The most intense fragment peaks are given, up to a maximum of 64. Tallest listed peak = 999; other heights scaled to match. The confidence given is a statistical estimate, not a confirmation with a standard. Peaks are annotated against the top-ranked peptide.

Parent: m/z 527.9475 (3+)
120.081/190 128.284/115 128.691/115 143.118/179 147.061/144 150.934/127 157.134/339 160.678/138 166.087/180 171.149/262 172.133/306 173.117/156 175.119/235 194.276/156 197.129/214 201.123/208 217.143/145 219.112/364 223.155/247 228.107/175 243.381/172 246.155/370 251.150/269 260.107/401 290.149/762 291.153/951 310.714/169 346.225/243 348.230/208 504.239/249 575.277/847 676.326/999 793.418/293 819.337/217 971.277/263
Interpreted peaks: 175.12 = y1; 223.16 = a2; 246.16 = y2; 251.15 = b2; 346.23 = b3-H2O; 504.24 = y4; 575.28 = y5; 676.33 = y6; 793.42 = b7
Candidate: HLLSLNDLTAEEAR
Certainty: very high, 99%
Elemental formula: C67H112N20O24
Error: +3.1 ppm
Explained intensity: 36%
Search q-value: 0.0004
Protein match: Ornithine carbamoyltransferase (THSYN_06105, A0A2K8U4P7)
Protein's organism: Candidatus Thiodictyon

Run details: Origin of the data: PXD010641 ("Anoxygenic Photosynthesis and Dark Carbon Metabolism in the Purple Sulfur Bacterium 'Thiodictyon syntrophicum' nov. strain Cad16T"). The sample was prepared from Candidatus Thiodictyon syntrophicum str. Cad16. Recorded for this sample: strain: Cad16T; genome: GCA_002813775.1; material: cells from in situ dialysis bag culture; medium: autotrophic Pfennig's medium II; setting: Lake Cadagno chemocline, in situ. Digest: trypsin. Instrument: Q Exactive; fragmentation: HCD.